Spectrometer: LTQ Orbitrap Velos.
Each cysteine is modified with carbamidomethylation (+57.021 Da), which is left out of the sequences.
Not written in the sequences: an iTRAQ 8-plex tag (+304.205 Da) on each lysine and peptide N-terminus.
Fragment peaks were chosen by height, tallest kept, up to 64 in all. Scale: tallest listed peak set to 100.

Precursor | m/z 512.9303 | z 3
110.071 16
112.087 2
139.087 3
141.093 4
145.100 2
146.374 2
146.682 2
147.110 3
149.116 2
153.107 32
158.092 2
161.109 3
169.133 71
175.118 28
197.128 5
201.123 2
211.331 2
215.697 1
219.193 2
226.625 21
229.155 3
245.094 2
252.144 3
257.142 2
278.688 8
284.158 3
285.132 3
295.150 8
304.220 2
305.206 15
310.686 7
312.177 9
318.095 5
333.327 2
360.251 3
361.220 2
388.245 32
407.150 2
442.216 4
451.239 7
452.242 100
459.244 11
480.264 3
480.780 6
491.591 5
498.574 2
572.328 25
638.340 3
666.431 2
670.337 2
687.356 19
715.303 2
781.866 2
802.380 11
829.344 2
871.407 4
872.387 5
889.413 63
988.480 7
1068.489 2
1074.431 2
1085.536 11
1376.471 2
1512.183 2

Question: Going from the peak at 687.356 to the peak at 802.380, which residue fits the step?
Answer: The difference is 115.024, which corresponds to aspartate (D), residue mass 115.027.

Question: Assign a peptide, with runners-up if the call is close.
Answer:
1. M[Oxidation]PVSDDLFHR (prob. 99%)

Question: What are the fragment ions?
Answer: 452.242 b1, 169.133 internal PV-CO, 889.413 y7, 175.118 y1, 572.328 y4, 687.356 y5, 110.071 immonium H, 305.206 cleaved tag, 459.244 y3, 802.380 y6, 1085.536 y9, 312.177 y2, 295.150 y2-NH3, 988.480 y8, 197.128 internal PV, 491.591 p-CH4SO 3+, 318.095 internal SDD, 872.387 y7-NH3, 871.407 y7-H2O, 442.216 y3-NH3, 284.158 internal PVS, 285.132 internal FH, 112.087 immonium R-NH3, 158.092 y1-NH3, 257.142 internal FH-CO

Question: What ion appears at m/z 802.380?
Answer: That peak, m/z 802.380, is y6: the last 6 residues (DDLFHR), charge 1+.

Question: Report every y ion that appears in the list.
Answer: y1, y2, y3, y4, y5, y6, y7, y8 and y9.

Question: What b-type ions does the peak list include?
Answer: b1.

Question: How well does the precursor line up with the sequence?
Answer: Theoretical m/z 512.9309; mass error -1.2 ppm.